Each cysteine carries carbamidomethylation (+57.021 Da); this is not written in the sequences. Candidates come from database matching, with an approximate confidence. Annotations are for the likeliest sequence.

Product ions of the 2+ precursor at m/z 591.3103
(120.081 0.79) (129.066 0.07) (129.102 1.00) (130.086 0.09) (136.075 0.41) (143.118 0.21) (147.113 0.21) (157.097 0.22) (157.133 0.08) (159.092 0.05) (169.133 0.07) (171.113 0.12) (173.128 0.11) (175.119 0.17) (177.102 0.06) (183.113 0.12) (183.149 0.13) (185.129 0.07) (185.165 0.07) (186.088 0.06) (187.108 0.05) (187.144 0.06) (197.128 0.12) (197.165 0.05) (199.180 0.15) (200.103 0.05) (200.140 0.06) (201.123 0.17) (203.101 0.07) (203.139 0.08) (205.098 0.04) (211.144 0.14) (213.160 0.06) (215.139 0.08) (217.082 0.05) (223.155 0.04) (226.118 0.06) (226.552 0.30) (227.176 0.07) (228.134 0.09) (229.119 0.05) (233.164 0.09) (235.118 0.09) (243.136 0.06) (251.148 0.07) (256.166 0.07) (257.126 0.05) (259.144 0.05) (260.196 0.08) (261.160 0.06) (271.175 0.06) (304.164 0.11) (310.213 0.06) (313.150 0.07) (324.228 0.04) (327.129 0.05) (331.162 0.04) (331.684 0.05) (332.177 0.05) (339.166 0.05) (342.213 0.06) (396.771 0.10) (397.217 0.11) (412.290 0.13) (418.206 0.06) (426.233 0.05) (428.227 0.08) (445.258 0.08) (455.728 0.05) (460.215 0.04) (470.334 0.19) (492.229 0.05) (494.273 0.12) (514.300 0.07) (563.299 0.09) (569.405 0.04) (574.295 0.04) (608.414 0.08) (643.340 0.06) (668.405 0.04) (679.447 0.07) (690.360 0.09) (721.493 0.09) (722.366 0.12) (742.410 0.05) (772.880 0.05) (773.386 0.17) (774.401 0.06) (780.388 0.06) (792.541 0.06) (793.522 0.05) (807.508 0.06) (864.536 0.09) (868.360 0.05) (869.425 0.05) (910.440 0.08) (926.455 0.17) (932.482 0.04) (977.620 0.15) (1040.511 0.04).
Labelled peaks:
  120.081 imm F
  129.066 y1-H2O
  129.102 a2
  157.097 b2
  243.136 y2-NH3
  256.166 b3
  304.164 int VGF
  397.217 y3
  445.258 int PPHL
  494.273 y4
  574.295 y5-NH3
  722.366 y6
  869.425 y7
  926.455 y8
Leading candidate: GVVGFMPPHLQ
Match confidence: 80%

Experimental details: The sample was obtained from Fervidobacterium pennivorans DSM 9078. Recorded for this sample: strain: DSM 9078; genome: CP003260. Digestion enzyme: trypsin. The instrument in this experiment was Orbitrap Exploris 480.